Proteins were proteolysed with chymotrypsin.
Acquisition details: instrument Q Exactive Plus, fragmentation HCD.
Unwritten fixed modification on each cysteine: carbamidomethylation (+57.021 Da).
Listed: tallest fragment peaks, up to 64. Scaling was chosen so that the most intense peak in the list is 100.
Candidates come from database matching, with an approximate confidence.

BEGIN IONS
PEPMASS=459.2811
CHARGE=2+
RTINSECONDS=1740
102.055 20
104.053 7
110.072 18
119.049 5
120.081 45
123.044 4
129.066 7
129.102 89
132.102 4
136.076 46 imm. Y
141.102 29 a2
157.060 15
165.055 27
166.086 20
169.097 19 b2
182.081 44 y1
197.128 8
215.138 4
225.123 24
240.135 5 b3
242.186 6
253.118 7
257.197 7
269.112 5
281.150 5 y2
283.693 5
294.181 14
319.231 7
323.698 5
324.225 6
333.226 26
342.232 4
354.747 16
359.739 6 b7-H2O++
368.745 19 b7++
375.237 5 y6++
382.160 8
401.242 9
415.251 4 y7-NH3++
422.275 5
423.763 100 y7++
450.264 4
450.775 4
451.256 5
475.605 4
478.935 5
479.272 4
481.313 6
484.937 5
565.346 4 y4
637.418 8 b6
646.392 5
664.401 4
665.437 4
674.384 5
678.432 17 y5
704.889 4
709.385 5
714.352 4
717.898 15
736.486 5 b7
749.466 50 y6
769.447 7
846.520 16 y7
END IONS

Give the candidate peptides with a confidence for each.
#1 APALRKVY | 99%

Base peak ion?
The peak at m/z 423.763 is y7++: the last 7 residues (PALRKVY), charge 2+.